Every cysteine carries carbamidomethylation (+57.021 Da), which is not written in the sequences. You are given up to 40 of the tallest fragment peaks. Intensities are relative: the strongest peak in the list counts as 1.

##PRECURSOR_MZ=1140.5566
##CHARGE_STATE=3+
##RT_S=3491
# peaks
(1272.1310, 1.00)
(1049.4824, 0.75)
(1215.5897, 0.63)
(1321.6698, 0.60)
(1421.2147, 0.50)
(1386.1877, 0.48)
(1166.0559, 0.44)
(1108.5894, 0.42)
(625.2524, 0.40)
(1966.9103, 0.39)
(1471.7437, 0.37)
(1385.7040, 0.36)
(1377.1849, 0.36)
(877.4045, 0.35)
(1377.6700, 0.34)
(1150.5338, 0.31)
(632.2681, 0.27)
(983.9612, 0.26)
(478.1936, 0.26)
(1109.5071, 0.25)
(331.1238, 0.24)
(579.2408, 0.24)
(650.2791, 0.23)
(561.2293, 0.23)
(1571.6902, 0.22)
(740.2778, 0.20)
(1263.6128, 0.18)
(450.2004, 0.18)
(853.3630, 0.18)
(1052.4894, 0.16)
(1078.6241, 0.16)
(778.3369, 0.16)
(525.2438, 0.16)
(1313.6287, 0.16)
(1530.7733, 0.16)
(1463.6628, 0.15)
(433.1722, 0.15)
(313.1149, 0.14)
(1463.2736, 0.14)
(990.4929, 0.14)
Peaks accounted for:
ion	m/z
y5	625.2524
y6	740.2778
y7	853.3630
y9	1049.4824
y9^2+	525.2438
y10	1150.5338
y14	1571.6902
y18	1966.9103
y18^2+	983.9612
y19^2+	1052.4894
y20^2+	1109.5071
y21^2+	1166.0559
y22^2+	1215.5897
y23^2+	1272.1310
y24^2+	1321.6698
y25^2+	1385.7040
y26^2+	1421.2147
y27^2+	1471.7437
b4	331.1238
b5	478.1936
b6	579.2408
b7	650.2791
b8	778.3369
b9	877.4045
b10	990.4929
y23-NH3^2+	1263.6128
y25-NH3^2+	1377.1849
b4-H2O	313.1149
b6-H2O	561.2293
b7-H2O	632.2681
a5	450.2004
Candidate peptides:
#1 GASDFTAQVIVLNHPGQISNGYTPVLDCHTAH, probability 0.99
Modifications: only the fixed ones; Theoretical neutral mass: 3418.6364 Da; Precursor error: +3.4 ppm; Share of listed intensity explained: 82%; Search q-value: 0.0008; Source protein: Elongation factor 1-alpha (PSYICH_LOCUS4170, A0A9P0CKU5); Organism: Psylliodes chrysocephalus; Neutral mass: 3418.648 Da; Specificity: one end was not made by the enzyme; Order not shown by the fragments: G1-D4, P15-I18, S19-Y22, P24-V25, C28-H32

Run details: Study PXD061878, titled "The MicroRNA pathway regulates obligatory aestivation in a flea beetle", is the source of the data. Material from Psylliodes chrysocephalus was analysed. Digest: trypsin. Peptides were fragmented with HCD and the spectra were recorded on Q Exactive.